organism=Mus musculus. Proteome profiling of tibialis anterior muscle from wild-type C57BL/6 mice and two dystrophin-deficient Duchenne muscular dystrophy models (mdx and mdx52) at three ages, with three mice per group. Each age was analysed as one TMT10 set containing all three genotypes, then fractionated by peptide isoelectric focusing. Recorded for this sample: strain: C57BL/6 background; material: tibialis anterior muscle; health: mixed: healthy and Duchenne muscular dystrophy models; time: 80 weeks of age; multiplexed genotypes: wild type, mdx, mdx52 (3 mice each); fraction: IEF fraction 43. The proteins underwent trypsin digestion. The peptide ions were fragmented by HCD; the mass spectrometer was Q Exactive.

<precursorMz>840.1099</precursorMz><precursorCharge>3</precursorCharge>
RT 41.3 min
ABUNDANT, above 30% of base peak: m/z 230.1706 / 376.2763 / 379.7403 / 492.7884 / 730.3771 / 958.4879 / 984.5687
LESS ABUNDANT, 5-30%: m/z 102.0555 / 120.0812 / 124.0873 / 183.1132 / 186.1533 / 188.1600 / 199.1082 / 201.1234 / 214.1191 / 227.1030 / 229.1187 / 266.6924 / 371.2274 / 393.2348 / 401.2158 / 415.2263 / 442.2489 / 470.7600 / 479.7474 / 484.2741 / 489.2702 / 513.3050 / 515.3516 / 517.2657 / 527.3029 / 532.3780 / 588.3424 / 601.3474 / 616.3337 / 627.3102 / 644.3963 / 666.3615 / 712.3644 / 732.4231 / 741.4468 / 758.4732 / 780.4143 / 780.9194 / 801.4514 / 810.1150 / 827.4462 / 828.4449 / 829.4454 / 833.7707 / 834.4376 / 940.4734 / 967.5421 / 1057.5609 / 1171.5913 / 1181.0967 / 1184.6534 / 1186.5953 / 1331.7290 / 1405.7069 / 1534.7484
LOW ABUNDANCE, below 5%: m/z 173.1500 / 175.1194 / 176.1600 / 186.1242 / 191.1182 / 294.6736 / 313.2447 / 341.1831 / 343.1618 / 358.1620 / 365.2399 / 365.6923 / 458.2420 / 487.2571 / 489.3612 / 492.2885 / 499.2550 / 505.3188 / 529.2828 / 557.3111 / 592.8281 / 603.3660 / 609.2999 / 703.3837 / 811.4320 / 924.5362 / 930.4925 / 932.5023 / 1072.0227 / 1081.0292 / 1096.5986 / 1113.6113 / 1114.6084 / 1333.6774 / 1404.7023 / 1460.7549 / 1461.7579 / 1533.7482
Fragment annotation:
y1 +K[TMT6plex]: 376.28
y2 +R: 532.38
y2(2+): 266.69
y4 +PE: 758.47
y4(2+): 379.74
y6 +PE: 984.57
y6(2+): 492.79
y7 +E: 1113.61
y7(2+): 557.31
y8 +A: 1184.65
y8(2+): 592.83
y9 +F: 1331.73
y9(2+): 666.36
y10 +E: 1460.75
y11(2+) +V: 780.41
y2-17: 515.35
y3-17: 644.40
y4-17: 741.45
y4-17(2+): 371.23
y6-17: 967.54
y6-17(2+): 484.27
precursor-17(3+): 834.44
int. NVE: 343.16
int. EVE: 358.16
int. PEPER: 609.30
E immonium: 102.06
F immonium: 120.08
cleaved tag: 230.17
y11(2+) 13C: 780.92
y7 13C: 1114.61
y10 13C: 1461.76
Assignment: C[Carbamidomethyl]K[TMT6plex]VNVEVEFAEPEPERK[TMT6plex]
P(correct): 0.90
Elemental formula: C105[13C]8H182N26[15N]2O34S; Mass error: -8.9 ppm; Precursor neutral mass: 2517.308 Da